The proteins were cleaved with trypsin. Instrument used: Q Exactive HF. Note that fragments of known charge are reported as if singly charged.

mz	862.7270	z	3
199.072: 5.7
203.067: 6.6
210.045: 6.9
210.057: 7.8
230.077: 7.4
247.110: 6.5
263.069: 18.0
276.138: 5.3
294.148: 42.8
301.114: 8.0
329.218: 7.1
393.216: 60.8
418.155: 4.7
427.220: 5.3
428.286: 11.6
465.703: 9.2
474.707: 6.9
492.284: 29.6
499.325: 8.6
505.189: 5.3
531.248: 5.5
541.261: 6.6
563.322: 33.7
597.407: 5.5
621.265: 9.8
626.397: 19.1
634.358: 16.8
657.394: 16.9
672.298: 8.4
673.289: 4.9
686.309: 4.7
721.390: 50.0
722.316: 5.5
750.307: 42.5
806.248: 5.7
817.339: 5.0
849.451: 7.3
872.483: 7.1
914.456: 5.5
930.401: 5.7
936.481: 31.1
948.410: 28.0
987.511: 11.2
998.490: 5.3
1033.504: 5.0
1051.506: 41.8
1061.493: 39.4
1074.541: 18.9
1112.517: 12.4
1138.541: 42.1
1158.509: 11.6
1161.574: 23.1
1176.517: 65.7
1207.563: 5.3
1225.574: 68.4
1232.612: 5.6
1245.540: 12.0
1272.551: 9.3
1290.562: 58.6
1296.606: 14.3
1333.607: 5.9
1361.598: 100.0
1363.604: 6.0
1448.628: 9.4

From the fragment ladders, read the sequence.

The neutral mass calculated from the precursor m/z 862.7270 and charge 3+ is 2585.159 Da.

The y-ion series, read from the C-terminus, with a start of 19.018 (water plus a proton):
y2 294.148: +275.130 = perhaps F + Q, or K + M(+15.99) (order unknown)
y3 393.216: +99.068 = V
y4 492.284: +99.068 = V
y5 563.322: +71.038 = A
y6 634.358: +71.036 = A
y7 721.390: +87.032 = S
y8 849.451: +128.061 = Q
y9 936.481: +87.030 = S
y10 1051.506: +115.025 = D
y11 1138.541: +87.035 = S
y12 1225.574: +87.033 = S
y13 1296.606: +71.032 = A
From: last y ion; to: whole peptide (MH+); difference: 1289.56 = unidentified residues

b series, N-terminal end first, starting from the mass of a proton (1.007):
b2 263.069: +262.062 = perhaps D + M(+15.99), or M + M (order unknown)
b? 621.265: +358.196 = unidentified residues
b? 750.307: +129.042 = E
b? 948.410: +198.103 = perhaps P + T (order unknown)
b? 1061.493: +113.083 = L/I
b? 1176.517: +115.024 = D
b? 1290.562: +114.045 = N
b? 1361.598: +71.036 = A
b? 1448.628: +87.030 = S

So far the sequence reads <262.062><358.196>E<198.103>LDNASSDSQSAAVV<275.130>, with masses in place of the unread parts. Leu and Ile weigh the same, so both are written L.

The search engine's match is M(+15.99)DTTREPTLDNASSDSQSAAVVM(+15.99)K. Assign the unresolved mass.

262.062 = M(+15.99)D (calculated 262.062)
358.196 = TTR (calculated 358.196)
198.103 = PT (calculated 198.100)
275.130 = M(+15.99)K (calculated 275.130)
Its calculated mass is 2585.159 Da, and the precursor gives 2585.159.

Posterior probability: 99%
Fragment ions: 1361.598 = b12 | 1225.574 = y12 | 1176.517 = b10 | 393.216 = y3 | 1290.562 = b11 | 721.390 = y7 | 294.148 = y2 | 750.307 = b6 | 1138.541 = y11 | 1051.506 = y10 | 1061.493 = b9 | 563.322 = y5 | 936.481 = y9 | 492.284 = y4 | 948.410 = b8 | 1161.574 = y12-CH4SO | 1074.541 = y11-CH4SO | 263.069 = b2 | 657.394 = y7-CH4SO | 634.358 = y6 | 1296.606 = y13 | 1112.517 = b10-CH4SO | 428.286 = y4-CH4SO | 1158.509 = b10-H2O | 987.511 = y10-CH4SO | 621.265 = b5 | 1448.628 = b13 | 1272.551 = b11-H2O | 465.703 = b8-H2O++ | 499.325 = y5-CH4SO | 672.298 = b12-H2O++ | 301.114 = internal-DNA | 230.077 = internal-DN | 849.451 = y8 | 329.218 = y3-CH4SO | 872.483 = y9-CH4SO | 474.707 = b8++ | 541.261 = internal-PTLDN | 203.067 = internal-SD | 247.110 = internal-VM(+15.99) | 1333.607 = a12 | 199.072 = b2-CH4SO | 930.401 = b8-H2O | 1232.612 = y13-CH4SO | 531.248 = b9++ | 722.316 = a6 | 1207.563 = y12-H2O | 276.138 = y2-H2O | 427.220 = internal-PTLD | 817.339 = b15-NH3++ | 1033.504 = y10-H2O | 418.155 = internal-SDSQ | 686.309 = b6-CH4SO